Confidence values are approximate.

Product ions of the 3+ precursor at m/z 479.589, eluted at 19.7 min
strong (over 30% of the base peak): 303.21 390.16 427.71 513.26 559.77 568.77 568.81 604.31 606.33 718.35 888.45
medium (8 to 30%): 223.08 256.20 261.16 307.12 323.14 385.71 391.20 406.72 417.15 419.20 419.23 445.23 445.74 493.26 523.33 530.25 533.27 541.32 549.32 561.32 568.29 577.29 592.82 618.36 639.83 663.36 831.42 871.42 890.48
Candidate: [Carbamidomethyl]-LLQHGINADDKR
Estimated confidence: more likely than not, 70%
Also possible: none found
Peak annotations: 303.21 (y2) | 533.27 (y4) | 604.31 (y5) | 718.35 (y6) | 888.45 (y8) | 513.26 (y9²⁺) | 577.29 (y10²⁺) | 549.32 (b4) | 568.29 (y10-H2O²⁺) | 568.77 (y10-NH3²⁺) | 256.20 (a2)

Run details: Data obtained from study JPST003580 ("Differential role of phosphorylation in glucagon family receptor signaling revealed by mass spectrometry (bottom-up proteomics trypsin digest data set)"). Sample: Homo sapiens. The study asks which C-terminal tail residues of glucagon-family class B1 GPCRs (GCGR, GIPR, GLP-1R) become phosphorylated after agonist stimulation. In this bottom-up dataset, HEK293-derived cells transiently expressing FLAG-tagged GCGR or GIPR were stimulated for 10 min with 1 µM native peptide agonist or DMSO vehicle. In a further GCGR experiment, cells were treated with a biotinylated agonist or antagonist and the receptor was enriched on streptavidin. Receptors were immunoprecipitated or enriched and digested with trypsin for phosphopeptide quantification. Sample conditions: strain: FreeStyle 293-F; material: cells; treatment: GIP (1-42); dose: 1 µM; time: 10 min. The proteins underwent trypsin digestion.